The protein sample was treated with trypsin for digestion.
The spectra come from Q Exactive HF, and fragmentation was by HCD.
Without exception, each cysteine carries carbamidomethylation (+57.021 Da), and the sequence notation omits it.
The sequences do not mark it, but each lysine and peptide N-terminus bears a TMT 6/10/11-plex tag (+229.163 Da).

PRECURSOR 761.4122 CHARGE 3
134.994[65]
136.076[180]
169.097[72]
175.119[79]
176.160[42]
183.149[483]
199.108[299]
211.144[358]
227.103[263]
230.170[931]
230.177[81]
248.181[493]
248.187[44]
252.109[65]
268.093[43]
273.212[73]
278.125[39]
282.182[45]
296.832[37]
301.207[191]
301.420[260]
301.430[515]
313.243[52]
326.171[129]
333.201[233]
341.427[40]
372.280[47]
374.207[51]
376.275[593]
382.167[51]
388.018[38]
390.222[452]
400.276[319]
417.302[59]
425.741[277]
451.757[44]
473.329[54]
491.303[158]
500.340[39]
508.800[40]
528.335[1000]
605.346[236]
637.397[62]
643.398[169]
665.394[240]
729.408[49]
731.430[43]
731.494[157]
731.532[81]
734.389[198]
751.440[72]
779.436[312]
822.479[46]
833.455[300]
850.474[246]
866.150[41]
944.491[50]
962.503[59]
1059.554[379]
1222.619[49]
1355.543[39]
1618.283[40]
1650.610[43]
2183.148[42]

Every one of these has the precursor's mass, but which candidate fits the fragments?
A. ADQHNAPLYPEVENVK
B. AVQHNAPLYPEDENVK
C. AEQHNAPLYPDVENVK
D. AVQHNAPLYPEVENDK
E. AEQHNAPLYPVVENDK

D - AVQHNAPLYPEVENDK. b and y ions matched to peaks: 2 for A, 14 for B, 2 for C, 17 for D and 6 for E.

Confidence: secure
Identified fragments: 136.076 Y immonium | 169.097 int(AP) | 183.149 int(PL-28) | 199.108 int(PE-28) | 211.144 int(PL) | 227.103 int(PE) | 230.170 intact tag | 252.109 int(HN) | 273.212 a1 | 282.182 int(APL) | 301.207 b1 | 326.171 int(PEV) | 333.201 b4^2 | 372.280 a2 | 374.207 int(PLY) | 376.275 y1 | 390.222 b5^2 | 400.276 b2 | 425.741 b6^2 | 491.303 y2 | 500.340 a3 | 528.335 b3 | 605.346 y3 | 637.397 a4 | 665.394 b4 | 734.389 y4 | 751.440 a5 | 779.436 b5 | 822.479 a6 | 833.455 y5 | 850.474 b6 | 944.491 y6-18 | 962.503 y6 | 1059.554 y7 | 1222.619 y8